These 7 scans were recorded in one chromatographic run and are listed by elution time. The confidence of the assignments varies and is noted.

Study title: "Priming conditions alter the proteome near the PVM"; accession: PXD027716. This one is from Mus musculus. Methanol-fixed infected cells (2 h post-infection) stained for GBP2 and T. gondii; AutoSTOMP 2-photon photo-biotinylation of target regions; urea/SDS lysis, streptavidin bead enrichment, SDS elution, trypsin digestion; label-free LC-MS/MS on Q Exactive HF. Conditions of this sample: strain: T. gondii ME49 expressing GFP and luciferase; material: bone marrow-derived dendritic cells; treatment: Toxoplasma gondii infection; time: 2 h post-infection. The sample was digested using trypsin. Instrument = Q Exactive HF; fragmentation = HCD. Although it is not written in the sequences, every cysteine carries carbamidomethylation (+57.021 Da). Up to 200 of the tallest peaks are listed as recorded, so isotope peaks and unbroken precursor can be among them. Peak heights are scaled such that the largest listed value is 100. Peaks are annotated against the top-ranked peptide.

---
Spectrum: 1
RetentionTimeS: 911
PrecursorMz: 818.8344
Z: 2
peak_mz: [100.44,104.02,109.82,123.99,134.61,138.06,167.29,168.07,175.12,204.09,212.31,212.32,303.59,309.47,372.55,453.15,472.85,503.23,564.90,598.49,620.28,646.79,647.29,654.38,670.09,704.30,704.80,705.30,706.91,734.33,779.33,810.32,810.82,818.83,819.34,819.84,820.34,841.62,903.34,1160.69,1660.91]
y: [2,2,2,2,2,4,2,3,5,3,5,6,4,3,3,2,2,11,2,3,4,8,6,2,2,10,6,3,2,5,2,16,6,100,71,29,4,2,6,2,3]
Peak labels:
* 175.12 = y_1 +R
* 620.28 = y_5
* 734.33 = y_6 +N
* 503.23 = y_8++ +RD
* 646.79 = y_11++ +TAD
* 704.30 = y_12++ +D
* 903.34 = b_8
* 810.32 = parent-NH3++
* 818.83 = parent++
* 647.29 = y_11++ 13C
* 704.80 = y_12++ 13C
* 705.30 = y_12++ 13C2
* 810.82 = parent-NH3++ 13C
* 819.34 = parent++ 13C
* 819.84 = parent++ 13C2
* 820.34 = parent++ 13C3
Peptide matches:
1. NDDTADRDNPSTCR	90%
Molecular formula: C60H97N23O29S
Order not fixed by the main ion series: N1-D2, T4-D6, R7-D8, P10-C13

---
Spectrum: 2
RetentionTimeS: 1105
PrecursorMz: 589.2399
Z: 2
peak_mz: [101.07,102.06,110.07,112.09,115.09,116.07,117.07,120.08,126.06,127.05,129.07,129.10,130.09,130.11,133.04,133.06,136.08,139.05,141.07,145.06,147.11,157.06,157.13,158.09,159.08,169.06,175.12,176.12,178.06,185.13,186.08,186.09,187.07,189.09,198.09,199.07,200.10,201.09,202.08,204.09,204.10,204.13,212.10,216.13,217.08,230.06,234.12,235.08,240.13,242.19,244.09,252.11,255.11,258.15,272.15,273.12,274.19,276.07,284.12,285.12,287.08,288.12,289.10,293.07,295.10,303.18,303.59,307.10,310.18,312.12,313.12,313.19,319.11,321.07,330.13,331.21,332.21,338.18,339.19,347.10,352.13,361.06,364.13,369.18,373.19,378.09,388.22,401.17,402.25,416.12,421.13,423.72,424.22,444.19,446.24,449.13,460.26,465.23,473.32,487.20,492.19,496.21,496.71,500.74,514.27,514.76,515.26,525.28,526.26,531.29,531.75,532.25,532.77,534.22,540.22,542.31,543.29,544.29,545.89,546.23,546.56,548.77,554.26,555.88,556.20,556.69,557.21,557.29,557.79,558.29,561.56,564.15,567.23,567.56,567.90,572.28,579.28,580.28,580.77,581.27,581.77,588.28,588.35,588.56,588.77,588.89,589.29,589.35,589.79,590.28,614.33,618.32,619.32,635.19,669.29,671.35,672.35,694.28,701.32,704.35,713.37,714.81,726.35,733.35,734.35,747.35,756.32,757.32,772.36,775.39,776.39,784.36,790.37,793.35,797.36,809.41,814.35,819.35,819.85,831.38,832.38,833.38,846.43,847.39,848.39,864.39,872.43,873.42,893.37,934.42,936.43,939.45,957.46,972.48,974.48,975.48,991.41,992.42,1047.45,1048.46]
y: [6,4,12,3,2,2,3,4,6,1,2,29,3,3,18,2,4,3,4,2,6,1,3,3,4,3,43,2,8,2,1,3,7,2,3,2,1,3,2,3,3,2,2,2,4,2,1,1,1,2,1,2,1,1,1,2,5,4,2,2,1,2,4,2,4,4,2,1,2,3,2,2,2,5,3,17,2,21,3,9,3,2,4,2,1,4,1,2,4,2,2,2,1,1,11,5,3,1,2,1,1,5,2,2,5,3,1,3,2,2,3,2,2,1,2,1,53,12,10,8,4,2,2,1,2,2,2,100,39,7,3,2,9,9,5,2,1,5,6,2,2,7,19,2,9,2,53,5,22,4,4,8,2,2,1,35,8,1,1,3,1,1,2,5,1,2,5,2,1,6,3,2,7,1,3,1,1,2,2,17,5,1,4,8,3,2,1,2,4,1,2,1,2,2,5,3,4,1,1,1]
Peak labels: no ion series assigned
Peptide matches: unknown

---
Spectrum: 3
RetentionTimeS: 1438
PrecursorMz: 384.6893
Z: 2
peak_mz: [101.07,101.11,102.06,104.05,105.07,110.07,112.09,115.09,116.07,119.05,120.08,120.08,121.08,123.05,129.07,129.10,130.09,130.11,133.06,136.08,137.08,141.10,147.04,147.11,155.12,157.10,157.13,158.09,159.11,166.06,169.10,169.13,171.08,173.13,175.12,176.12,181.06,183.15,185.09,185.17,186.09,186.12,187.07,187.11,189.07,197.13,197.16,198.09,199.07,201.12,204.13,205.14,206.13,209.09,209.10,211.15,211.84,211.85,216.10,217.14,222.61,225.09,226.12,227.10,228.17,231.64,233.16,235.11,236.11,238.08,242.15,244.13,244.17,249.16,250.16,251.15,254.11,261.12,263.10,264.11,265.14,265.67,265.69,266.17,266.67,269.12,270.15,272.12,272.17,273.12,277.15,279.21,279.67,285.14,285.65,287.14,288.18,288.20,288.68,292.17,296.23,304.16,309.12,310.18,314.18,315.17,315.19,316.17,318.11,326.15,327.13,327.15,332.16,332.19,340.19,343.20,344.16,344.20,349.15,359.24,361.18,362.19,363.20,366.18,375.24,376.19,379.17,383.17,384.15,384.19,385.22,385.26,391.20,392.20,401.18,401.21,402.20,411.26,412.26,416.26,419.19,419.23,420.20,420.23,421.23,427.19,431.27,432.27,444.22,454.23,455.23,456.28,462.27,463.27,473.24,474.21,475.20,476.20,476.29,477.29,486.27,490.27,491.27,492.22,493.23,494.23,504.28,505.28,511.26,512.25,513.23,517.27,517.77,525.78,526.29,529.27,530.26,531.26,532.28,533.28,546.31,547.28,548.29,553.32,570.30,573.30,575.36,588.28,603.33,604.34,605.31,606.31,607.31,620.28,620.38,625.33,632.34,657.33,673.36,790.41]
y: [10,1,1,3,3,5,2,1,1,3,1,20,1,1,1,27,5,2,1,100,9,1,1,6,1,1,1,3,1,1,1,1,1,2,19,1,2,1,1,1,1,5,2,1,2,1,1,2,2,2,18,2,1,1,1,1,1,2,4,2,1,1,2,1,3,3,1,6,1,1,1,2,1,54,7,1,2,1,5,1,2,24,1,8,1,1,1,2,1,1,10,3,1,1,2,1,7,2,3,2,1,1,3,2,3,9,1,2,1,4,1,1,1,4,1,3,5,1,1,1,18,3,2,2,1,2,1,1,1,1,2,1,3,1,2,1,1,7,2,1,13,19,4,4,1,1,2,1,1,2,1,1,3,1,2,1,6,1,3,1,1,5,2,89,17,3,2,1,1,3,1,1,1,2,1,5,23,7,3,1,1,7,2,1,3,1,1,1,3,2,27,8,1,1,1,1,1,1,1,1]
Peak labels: no ion series assigned
Peptide matches: no peptide assigned

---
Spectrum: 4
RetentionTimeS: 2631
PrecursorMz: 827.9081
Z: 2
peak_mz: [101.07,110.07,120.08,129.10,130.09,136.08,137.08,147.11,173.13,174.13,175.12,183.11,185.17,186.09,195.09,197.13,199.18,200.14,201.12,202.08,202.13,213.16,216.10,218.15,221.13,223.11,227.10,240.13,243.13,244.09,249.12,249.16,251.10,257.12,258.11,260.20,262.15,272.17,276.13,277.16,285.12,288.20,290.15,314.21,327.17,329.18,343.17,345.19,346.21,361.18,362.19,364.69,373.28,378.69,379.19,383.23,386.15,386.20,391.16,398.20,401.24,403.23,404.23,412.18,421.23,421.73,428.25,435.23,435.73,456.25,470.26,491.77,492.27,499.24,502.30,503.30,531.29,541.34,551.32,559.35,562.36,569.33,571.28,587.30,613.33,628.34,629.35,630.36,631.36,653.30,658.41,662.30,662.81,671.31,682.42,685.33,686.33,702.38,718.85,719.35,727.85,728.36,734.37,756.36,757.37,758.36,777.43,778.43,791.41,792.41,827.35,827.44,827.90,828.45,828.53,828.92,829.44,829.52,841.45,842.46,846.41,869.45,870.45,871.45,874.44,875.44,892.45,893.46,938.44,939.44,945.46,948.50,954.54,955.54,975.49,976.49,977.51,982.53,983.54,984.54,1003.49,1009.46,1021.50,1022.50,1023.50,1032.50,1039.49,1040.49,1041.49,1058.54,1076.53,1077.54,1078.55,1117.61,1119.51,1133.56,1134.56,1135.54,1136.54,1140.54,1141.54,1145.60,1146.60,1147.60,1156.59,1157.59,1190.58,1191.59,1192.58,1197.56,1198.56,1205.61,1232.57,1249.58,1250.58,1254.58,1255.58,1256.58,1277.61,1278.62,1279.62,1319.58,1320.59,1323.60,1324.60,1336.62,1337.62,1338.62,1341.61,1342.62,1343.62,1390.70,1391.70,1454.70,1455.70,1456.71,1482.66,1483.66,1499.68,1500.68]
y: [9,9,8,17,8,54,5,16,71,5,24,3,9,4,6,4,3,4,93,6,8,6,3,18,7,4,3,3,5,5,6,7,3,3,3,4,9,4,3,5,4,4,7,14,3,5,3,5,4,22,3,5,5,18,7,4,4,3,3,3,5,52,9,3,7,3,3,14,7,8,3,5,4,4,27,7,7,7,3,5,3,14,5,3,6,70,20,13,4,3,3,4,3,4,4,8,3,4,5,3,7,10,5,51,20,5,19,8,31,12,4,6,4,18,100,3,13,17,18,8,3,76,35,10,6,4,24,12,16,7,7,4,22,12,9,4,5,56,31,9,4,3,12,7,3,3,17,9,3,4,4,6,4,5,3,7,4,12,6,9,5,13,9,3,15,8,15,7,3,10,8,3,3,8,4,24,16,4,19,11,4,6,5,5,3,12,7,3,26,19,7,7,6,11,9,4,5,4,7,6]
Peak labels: no ion series assigned
Peptide matches: no confident match
Part of the spectrum fits: TSRPENAIIYSNNEDFQVGQAK/3 at m/z 827.74, with y_1 147.11, y_2 218.15, b_3 345.19, y_3 346.21, y_4 403.23, y_5 502.30, b_5 571.28, y_6 630.36, b_6 685.33, b_7 756.36, y_7 777.43, b_8 869.45, y_8 892.45, b_9 982.53, y_9 1021.50, y_10 1135.54, b_10 1145.60, y_11 1249.58, y_12 1336.62, y_13 1499.68

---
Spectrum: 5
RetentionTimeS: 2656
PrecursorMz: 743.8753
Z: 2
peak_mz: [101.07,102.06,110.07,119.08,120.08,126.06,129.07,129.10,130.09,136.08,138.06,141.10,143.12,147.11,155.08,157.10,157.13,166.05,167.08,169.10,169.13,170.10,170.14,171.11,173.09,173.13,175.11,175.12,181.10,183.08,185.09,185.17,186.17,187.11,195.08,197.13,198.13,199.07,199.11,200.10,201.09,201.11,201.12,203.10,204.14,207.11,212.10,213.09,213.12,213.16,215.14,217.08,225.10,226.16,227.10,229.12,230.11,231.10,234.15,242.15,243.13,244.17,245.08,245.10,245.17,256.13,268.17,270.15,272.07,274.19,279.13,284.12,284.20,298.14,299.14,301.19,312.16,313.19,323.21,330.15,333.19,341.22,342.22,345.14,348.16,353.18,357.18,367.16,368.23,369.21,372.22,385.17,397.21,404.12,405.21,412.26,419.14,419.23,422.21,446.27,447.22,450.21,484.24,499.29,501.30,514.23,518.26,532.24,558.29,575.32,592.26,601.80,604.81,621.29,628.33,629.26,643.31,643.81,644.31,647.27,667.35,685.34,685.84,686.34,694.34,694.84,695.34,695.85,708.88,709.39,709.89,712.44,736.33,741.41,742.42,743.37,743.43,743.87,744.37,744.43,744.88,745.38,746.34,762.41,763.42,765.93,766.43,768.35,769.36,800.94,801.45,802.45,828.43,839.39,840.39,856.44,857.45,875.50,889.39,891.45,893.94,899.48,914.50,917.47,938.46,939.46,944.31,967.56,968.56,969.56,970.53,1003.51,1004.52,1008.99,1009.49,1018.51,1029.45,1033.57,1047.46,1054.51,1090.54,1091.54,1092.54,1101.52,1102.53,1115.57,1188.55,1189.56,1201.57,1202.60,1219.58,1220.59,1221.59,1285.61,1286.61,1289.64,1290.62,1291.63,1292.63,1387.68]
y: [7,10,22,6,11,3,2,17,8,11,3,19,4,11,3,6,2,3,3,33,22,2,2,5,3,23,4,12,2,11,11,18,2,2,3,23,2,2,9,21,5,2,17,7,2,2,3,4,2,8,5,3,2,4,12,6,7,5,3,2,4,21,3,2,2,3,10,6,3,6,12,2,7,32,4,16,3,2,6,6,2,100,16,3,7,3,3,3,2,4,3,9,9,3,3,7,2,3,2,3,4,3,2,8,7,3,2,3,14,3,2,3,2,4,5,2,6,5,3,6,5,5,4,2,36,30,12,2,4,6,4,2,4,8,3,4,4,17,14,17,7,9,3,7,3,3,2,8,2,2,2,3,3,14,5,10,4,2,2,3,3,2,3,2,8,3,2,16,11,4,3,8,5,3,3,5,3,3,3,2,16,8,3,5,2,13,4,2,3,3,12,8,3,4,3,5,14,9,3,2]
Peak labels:
* 147.11 = y_1 +K
* 244.17 = y_2 +P
* 341.22 = y_3 +P
* 412.26 = y_4 +A
* 499.29 = y_5 +S
* 628.33 = y_6 +E
* 741.41 = y_7 +L
* 856.44 = y_8 +D
* 1003.51 = y_9 +F
* 1090.54 = y_10 +S
* 1219.58 = y_11 +E
* 1290.62 = y_12 +A
* 1387.68 = y_13 +P
* 694.34 = y_13++
* 197.13 = b_2 +VP
* 268.17 = b_3 +A
* 397.21 = b_4 +E
* 484.24 = b_5 +S
* 746.34 = b_7 +FD
* 129.10 = y_1-H2O
* 130.09 = y_1-NH3
* 226.16 = y_2-H2O
* 323.21 = y_3-H2O
* 1201.57 = y_11-H2O
* 685.34 = y_13-H2O++
* 169.13 = a_2
* 369.21 = a_4
* 743.87 = parent++
* 256.13 = int(SAP)
* 298.14 = int(PAE)
* 353.18 = int(SAPP)
* 385.17 = int(PAES)
* 532.24 = int(PAESF)
* 647.27 = int(PAESFD)
* 102.06 = immonium E
* 120.08 = immonium F
* 170.14 = a_2 13C
* 198.13 = b_2 13C
* 245.17 = y_2 13C
* 299.14 = int(PAE) 13C
* 342.22 = y_3 13C
* 685.84 = y_13-H2O++ 13C
* 686.34 = y_13-H2O++ 13C2
* 694.84 = y_13++ 13C
* 695.34 = y_13++ 13C2
* 695.85 = y_13++ 13C3
* 742.42 = y_7 13C
* 744.37 = parent++ 13C
* 857.45 = y_8 13C
* 1004.52 = y_9 13C
* 1091.54 = y_10 13C
* 1092.54 = y_10 13C2
* 1220.59 = y_11 13C
* 1221.59 = y_11 13C2
* 1291.63 = y_12 13C
* 1292.63 = y_12 13C2
Peptide matches:
1. VPAESFDLESAPPK	99%
Molecular formula: C67H103N15O23
Order not fixed by the main ion series: none

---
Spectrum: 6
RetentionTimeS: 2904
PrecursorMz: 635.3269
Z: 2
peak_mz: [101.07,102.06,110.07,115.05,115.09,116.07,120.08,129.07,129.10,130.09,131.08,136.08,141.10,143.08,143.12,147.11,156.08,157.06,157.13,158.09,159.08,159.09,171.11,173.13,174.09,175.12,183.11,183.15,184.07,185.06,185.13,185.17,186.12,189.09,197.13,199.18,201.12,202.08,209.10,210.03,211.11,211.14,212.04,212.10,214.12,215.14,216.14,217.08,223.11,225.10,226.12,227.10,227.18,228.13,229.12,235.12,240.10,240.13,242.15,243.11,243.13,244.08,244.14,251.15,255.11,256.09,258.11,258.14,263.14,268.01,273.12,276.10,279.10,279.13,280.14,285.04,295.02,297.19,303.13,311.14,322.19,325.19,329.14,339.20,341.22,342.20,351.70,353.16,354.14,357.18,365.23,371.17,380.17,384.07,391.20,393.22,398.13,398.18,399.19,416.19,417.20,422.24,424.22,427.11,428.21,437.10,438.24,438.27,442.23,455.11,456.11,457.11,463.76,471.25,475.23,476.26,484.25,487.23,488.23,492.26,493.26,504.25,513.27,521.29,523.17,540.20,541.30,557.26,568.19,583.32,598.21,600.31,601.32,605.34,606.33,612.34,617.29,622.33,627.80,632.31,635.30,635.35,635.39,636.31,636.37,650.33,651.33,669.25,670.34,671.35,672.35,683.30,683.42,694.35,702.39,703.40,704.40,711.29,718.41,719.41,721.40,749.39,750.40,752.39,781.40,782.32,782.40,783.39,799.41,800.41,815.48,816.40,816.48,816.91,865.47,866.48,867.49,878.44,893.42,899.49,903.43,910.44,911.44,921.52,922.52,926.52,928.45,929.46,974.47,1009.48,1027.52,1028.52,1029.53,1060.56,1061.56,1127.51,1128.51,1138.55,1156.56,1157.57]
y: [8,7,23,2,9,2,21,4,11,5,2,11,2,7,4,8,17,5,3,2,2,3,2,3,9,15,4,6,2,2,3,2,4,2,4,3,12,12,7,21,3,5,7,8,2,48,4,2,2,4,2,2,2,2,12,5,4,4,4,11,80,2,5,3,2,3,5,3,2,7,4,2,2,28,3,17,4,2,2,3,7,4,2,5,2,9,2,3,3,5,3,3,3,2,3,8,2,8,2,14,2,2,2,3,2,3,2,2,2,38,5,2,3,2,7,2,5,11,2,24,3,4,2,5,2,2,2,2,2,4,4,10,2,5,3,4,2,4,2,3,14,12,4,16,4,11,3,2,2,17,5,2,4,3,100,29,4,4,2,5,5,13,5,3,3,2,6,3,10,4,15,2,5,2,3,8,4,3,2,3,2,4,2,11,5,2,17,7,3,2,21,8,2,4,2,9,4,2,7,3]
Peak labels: no ion series assigned
Peptide matches: unknown
Part of the spectrum fits: NSASEEDHLPLQVLQSH/3 at m/z 635.31, with y_1 156.08, b_2 202.08, b_3 273.12, y_3 371.17, y_4 484.25, y_5 583.32, y_8 921.52

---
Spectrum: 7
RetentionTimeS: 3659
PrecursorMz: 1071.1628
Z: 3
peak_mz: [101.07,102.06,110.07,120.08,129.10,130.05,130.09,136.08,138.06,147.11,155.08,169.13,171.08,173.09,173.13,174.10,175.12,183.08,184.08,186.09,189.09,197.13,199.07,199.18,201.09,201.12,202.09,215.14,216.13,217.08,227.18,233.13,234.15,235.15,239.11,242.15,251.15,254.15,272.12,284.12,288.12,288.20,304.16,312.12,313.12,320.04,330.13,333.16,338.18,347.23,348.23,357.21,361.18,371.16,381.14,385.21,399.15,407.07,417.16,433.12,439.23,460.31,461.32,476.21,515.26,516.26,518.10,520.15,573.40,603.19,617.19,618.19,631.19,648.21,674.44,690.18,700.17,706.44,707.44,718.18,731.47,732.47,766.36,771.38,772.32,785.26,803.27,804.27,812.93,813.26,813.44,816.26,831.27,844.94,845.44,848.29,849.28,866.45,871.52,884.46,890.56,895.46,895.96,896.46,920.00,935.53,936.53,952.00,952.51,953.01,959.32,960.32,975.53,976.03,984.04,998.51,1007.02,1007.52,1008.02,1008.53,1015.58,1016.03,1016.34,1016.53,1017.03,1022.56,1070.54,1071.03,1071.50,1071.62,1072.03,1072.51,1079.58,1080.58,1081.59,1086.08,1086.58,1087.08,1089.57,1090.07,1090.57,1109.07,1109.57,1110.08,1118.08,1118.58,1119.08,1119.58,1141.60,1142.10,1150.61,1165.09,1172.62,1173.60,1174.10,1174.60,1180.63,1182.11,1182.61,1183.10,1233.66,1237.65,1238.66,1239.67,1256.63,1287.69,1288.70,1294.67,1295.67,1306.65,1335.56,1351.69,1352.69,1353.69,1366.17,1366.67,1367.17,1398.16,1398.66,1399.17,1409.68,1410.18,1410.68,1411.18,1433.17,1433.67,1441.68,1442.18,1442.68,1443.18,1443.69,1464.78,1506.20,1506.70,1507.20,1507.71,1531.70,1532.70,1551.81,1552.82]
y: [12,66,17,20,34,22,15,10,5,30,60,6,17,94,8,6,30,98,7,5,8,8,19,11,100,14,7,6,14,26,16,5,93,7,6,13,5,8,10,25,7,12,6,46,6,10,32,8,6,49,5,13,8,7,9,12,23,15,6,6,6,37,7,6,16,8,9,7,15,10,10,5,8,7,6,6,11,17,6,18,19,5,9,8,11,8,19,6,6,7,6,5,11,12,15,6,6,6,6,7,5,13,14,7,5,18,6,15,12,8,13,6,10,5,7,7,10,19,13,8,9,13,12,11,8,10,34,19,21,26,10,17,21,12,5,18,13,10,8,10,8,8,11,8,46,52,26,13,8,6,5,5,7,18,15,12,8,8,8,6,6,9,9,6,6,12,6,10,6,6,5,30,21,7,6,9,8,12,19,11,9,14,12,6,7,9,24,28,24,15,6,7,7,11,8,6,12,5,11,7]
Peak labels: no ion series assigned
Peptide matches: unknown